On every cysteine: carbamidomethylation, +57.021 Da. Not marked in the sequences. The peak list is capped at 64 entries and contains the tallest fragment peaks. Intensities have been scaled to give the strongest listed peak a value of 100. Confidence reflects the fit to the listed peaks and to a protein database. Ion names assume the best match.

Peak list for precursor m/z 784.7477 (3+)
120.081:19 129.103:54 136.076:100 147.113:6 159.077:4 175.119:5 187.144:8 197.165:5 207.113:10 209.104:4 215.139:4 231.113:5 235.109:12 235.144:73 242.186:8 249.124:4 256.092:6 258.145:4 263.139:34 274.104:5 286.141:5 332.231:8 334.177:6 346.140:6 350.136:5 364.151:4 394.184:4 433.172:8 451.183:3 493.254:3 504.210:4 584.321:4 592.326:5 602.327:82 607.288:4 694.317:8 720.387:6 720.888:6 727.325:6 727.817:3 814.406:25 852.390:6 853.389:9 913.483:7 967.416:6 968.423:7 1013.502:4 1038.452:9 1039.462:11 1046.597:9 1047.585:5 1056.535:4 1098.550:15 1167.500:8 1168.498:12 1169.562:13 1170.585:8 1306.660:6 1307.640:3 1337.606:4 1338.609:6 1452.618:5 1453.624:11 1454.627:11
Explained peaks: 120.081 -> immonium F; 175.119 -> y1; 242.186 -> b2; 346.140 -> SFE-H2O internal; 364.151 -> SFE internal; 394.184 -> HAGQ internal; 584.321 -> y6-H2O; 592.326 -> b10++; 602.327 -> y6; 720.387 -> b13++; 720.888 -> b13++ isotope; 814.406 -> y8; 913.483 -> y9; 1046.597 -> b9; 1098.550 -> y11; 1306.660 -> y13
Candidate: KLSFETLQVHAGQVPDPTTGAR
Certainty: 90%
Modified residues: none; Theoretical neutral mass: 2351.2234 Da; Mass error: -0.9 ppm

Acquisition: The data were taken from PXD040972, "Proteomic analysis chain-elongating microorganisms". Sample conditions: organism: Clostridium kluyveri-dominated enrichment culture; material: cell pellet; medium: mineral medium. Peptides were generated by digestion with trypsin. The mass spectrometer used was Q Exactive, with HCD as the fragmentation method.